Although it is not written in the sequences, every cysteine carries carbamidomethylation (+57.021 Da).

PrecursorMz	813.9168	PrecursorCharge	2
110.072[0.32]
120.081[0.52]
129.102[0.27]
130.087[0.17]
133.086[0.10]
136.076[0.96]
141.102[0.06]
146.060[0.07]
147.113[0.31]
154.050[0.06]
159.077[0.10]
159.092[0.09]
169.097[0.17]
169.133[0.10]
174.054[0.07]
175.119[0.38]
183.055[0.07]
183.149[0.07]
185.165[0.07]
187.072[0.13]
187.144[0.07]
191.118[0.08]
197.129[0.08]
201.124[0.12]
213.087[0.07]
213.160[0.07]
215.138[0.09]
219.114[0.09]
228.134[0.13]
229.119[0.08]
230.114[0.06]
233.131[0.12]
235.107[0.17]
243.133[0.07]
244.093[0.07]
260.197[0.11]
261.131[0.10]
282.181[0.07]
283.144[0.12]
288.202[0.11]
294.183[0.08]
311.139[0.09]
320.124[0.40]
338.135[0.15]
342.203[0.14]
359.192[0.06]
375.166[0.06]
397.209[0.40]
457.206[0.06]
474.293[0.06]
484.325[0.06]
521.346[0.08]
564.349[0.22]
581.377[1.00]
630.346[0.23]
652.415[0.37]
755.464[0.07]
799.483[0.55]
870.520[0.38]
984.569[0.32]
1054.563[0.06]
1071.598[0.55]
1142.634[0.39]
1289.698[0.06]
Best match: SSYFASNAFAPPVLR [0.99]
Monoisotopic mass: 1625.8202 Da
Precursor mass error: -0.7 ppm
Share of listed intensity explained: 64%
Backbone bonds with an ion: 11 of 14
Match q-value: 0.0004
Protein's organism: Spodoptera frugiperda
Observed mass: 1625.819 Da
Residues the ladder does not order: S1-Y3, P12-V13
Peak assignments: imm F = 120.081, imm Y = 136.076, internal AP-CO = 141.102, internal AS = 159.077, internal AP = 169.097, internal PV-CO = 169.133, y1 = 175.119, internal VL-CO = 185.165, internal FA-CO = 191.118, internal PV = 197.129, internal VL = 213.160, internal FA = 219.114, internal YF-CO = 283.144, y2 = 288.202, internal PPV = 294.183, internal YF = 311.139, b3-H2O = 320.124, b3 = 338.135, y4 = 484.325, y5-NH3 = 564.349, y5 = 581.377, y6 = 652.415, y7 = 799.483, y8 = 870.520, y9 = 984.569, y10-NH3 = 1054.563, y10 = 1071.598, y11 = 1142.634, y12 = 1289.698

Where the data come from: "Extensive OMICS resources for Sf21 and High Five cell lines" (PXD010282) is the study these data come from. Species in the dataset: Spodoptera frugiperda and Trichoplusia ni. Protein cleavage by trypsin. These are deconvoluted peaks, so an ion of higher charge, the precursor included, can appear at its 1+ m/z.